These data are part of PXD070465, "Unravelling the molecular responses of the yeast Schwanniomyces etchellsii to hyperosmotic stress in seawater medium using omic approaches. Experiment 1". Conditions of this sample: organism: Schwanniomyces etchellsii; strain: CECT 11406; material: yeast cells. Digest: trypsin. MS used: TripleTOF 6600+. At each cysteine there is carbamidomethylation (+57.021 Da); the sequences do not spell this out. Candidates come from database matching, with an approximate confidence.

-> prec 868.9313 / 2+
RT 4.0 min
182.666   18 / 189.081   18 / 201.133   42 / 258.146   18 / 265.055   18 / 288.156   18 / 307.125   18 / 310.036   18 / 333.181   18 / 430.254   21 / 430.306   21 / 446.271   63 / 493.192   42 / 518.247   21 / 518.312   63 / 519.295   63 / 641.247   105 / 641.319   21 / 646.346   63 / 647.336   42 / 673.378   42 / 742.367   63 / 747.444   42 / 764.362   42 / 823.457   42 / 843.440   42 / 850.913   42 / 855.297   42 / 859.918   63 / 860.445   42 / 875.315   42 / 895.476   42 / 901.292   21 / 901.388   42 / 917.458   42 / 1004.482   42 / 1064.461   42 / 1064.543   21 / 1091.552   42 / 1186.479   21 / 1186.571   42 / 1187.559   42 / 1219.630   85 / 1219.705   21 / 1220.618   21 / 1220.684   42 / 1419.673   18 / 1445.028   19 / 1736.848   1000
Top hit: SISETKSESDKPTAEK [fairly confident, 90%]
Modified residues: none; Mass error: +0.3 ppm; Intensity explained: 50%; Backbone bonds with an ion: 5 of 15; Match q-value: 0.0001; Order not shown by the fragments: S1-S3, E4-T5, E8-D10, K11-K16
What each peak is:
182.666   18 = ? / 189.081   18 = ? / 201.133   42 = ? / 258.146   18 = y2-H2O / 265.055   18 = ? / 288.156   18 = b3 / 307.125   18 = ? / 310.036   18 = ? / 333.181   18 = ? / 430.254   21 = ? / 430.306   21 = ? / 446.271   63 = ? / 493.192   42 = ? / 518.247   21 = b5 / 518.312   63 = ? / 519.295   63 = ? / 641.247   105 = ? / 641.319   21 = ? / 646.346   63 = b6 / 647.336   42 = ? / 673.378   42 = y6 / 742.367   63 = ? / 747.444   42 = ? / 764.362   42 = ? / 823.457   42 = ? / 843.440   42 = ? / 850.913   42 = ? / 855.297   42 = ? / 859.918   63 = parent-H2O++ / 860.445   42 = ? / 875.315   42 = ? / 895.476   42 = ? / 901.292   21 = ? / 901.388   42 = ? / 917.458   42 = ? / 1004.482   42 = y9 / 1064.461   42 = b10 / 1064.543   21 = ? / 1091.552   42 = ? / 1186.479   21 = ? / 1186.571   42 = ? / 1187.559   42 = ? / 1219.630   85 = y11 / 1219.705   21 = ? / 1220.618   21 = ? / 1220.684   42 = ? / 1419.673   18 = ? / 1445.028   19 = ? / 1736.848   1000 = parent